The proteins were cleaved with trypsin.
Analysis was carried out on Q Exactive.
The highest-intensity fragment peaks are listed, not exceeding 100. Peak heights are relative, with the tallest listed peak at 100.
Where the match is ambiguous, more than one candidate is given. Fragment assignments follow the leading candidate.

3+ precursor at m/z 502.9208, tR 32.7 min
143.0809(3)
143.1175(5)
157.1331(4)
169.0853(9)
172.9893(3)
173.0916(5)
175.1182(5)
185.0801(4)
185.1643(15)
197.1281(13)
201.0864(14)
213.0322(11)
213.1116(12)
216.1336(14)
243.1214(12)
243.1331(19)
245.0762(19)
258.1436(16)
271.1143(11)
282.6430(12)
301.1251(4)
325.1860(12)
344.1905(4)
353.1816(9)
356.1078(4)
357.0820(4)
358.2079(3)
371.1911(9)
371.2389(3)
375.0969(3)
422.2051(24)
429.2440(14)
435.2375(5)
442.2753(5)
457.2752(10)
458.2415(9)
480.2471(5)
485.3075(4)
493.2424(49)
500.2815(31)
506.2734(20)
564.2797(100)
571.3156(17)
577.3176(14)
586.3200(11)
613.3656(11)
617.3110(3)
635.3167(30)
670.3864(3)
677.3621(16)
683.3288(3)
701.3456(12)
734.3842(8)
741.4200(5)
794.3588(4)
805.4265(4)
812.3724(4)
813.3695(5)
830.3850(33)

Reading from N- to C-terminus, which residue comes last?
It is lysine (K).

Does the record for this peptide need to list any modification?
Yes. What should be reported: oxidation on M11.

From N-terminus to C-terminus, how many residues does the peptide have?
13 residues.

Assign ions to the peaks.
internal AA (143.0809), b2 (216.1336), internal LE (243.1331), internal ED (245.0762), y2-NH3 (258.1436), y5 2+ (282.6430), b3 (344.1905), internal QLE-H2O (353.1816), y3-CH4SO (358.2079), internal QLE (371.1911), y3 (422.2051), y4-CH4SO (429.2440), b4 (457.2752), y4 (493.2424), y5-CH4SO (500.2815), y5 (564.2797), b5 (586.3200), y6-CH4SO (613.3656), y6 (677.3621), b6-H2O (683.3288), b6 (701.3456), b7-H2O (812.3724), b7 (830.3850)

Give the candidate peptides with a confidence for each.
SKQLEDELAAM(+15.99)QK, 0.99

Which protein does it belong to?
Ras-related protein Rab-13 (JEQ12_000920, A0A836D859), residues 36 to 48.

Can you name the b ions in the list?
b2, b3, b4, b5, b6 and b7.

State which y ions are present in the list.
y3, y4, y5 and y6.